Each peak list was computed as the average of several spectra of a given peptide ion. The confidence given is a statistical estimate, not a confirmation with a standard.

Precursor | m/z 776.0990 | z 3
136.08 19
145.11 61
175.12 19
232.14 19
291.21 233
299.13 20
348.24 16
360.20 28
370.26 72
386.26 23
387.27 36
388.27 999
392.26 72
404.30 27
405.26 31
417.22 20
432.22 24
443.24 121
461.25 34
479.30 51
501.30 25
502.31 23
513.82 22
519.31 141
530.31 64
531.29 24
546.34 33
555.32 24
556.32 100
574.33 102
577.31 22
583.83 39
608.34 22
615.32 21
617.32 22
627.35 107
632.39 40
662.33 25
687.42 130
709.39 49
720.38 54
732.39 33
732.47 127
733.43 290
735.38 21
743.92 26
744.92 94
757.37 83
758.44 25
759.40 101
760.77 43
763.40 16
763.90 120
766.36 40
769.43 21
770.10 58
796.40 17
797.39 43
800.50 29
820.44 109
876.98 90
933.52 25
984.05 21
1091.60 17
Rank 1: (itraq4)-SQTILISGESGAGK(itraq4)TESTK(itraq4)
Conf.: 99%
PTMs: an iTRAQ 4-plex tag on the N-terminus, an iTRAQ 4-plex tag on K14 and an iTRAQ 4-plex tag on K19
Chemical formula: C90[13C]9H172N25[15N]3O35
Calculated monoisotopic mass: 2325.2753 Da
Share of listed intensity explained: 39%
What each peak is:
291.21,y1
687.42,b5
443.24,b3-H2O
763.90,y13^2
820.44,y14^2
627.35,y10^2
574.33,b4
556.32,b4-H2O
876.98,y15^2
392.26,y2
145.11,cleaved tag
770.10,p-H2O^3
720.38,y12^2
479.30,y3
709.39,y5
583.83,y9^2
461.25,b3
546.34,a4
800.50,b6
360.20,b2
933.52,y16^2
555.32,y8^2
502.31,internal AGK(itraq4)T
608.34,y4
984.05,y17^2
232.14,b1

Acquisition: Species sampled: Plasmodium falciparum. The spectra were recorded with HCD fragmentation.